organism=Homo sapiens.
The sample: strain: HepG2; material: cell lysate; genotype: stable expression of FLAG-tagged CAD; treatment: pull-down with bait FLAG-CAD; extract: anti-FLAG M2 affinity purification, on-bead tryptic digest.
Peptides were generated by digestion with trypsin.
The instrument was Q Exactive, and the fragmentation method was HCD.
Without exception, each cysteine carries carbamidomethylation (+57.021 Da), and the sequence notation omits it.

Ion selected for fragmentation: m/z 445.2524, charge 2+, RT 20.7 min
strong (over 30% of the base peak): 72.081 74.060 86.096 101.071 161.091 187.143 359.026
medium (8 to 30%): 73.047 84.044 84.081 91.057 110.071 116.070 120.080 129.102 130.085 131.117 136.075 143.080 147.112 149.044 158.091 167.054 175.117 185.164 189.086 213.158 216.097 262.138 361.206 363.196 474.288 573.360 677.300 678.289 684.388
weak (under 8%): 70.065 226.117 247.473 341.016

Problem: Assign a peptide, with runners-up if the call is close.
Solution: TSQVLVDK
How sure: 0.99

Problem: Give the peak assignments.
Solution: 72.081 Imm-V, 74.060 a1, 84.044 Imm-Q-NH3, 84.081 Imm-K-NH3, 86.096 Imm-L/I, 101.071 Imm-Q, 129.102 y1-H2O, 130.085 y1-NH3, 147.112 y1, 161.091 a2, 185.164 internal VL-CO, 189.086 b2, 213.158 internal VL, 216.097 internal SQ, 262.138 y2, 361.206 y3, 474.288 y4, 573.360 y5, 684.388 y6-NH3

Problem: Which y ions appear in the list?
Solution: y1, y2, y3, y4 and y5.

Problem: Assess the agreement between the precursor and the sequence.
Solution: Taking 445.2531 as the calculated m/z, the error equals -1.6 ppm.